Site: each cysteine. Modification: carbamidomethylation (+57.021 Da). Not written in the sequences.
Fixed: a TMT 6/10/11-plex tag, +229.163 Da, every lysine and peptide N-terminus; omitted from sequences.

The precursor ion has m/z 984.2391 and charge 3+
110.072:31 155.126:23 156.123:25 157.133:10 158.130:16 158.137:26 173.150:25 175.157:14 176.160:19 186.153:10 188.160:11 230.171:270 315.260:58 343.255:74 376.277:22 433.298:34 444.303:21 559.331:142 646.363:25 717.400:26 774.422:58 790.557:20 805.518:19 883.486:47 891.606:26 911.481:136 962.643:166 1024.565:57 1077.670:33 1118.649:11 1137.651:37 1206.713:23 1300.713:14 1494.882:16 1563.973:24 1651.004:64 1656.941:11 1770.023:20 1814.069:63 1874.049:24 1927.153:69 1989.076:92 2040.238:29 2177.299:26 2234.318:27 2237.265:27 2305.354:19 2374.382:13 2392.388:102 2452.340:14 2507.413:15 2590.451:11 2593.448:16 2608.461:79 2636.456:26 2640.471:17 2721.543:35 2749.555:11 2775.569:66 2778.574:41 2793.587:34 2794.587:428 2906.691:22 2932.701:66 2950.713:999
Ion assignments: prec at 2950.713, tag ion at 230.171, y5 at 962.643, b3 at 559.331, b7 at 911.481, y16 at 2392.388, b14 at 1989.076, y18 at 2608.461, b1 at 343.255, y11 at 1927.153, y9 at 1651.004, y10 at 1814.069, b6 at 774.422, a1 at 315.260, b8 at 1024.565, a7 at 883.486, b9 at 1137.651, y2 at 433.298, y6 at 1077.670, imm(H) at 110.072, y12 at 2040.238, y14 at 2234.318, b5 at 717.400, y13 at 2177.299, y4 at 891.606, b4 at 646.363, y8 at 1563.973, b13 at 1874.049, y7 at 1206.713, y1 at 376.277, b2 at 444.303, y3 at 790.557, y15 at 2305.354, y17 at 2507.413, b10 at 1300.713, y16-H2O at 2374.382, y18-H2O at 2590.451
Best match: ITDSAGHILYSKEDATKGK
Probability: 99%
Mods: only the fixed ones; Error: +0.3 ppm; Explained intensity: 74%; Bonds covered: 18 of 18; Species: Homo sapiens; Observed mass: 2949.695 Da; Order not fixed by the main ion series: none

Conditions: Origin (species): Homo sapiens. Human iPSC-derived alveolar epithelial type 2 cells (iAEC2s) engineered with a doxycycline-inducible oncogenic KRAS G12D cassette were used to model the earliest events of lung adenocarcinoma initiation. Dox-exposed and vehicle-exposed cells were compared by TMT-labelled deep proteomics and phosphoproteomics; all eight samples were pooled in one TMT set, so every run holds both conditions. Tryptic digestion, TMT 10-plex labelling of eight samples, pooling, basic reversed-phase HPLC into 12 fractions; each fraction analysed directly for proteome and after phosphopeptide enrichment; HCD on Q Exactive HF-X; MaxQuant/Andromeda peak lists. Experimental condition: strain: iPSC line with NKX2-1 GFP and SFTPC tdTomato reporters; material: iPSC-derived alveolar epithelial type 2 cells; genotype: doxycycline-inducible KRAS G12D in AAVS1; extract: whole proteome; tmt mix: doxycycline vs vehicle. Cleaved with trypsin. Data were collected on Q Exactive HF-X. Fragment peaks have been charge-reduced to 1+ wherever their charge could be determined.